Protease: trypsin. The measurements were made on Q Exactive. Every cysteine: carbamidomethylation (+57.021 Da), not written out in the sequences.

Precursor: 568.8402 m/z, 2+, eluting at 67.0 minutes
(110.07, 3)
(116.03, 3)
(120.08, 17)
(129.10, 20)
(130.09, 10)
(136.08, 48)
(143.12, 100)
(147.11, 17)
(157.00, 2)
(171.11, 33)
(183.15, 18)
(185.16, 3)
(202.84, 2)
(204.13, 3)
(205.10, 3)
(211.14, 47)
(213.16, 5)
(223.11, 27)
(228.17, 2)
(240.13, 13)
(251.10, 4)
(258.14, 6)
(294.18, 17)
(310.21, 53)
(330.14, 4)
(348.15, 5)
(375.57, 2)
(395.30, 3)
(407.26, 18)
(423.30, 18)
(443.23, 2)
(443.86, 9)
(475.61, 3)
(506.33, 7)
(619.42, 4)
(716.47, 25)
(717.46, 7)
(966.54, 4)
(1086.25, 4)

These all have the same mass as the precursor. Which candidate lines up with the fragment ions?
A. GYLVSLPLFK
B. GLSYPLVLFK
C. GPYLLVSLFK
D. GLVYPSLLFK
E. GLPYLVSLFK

The answer is B.

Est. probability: 0.99
Labelled peaks:
120.08  imm(F)
129.10  y1-H2O
130.09  y1-NH3
136.08  imm(Y)
143.12  a2
147.11  y1
171.11  b2
183.15  int(PL-CO)
185.16  int(LV-CO)
211.14  int(PL)
213.16  int(LV)
223.11  int(SY-CO)
240.13  b3-H2O
251.10  int(SY)
258.14  b3
294.18  y2
310.21  y5++
330.14  int(SYP-H2O)
348.15  int(SYP)
407.26  y3
423.30  int(PLVL)
506.33  y4
619.42  y5
716.47  y6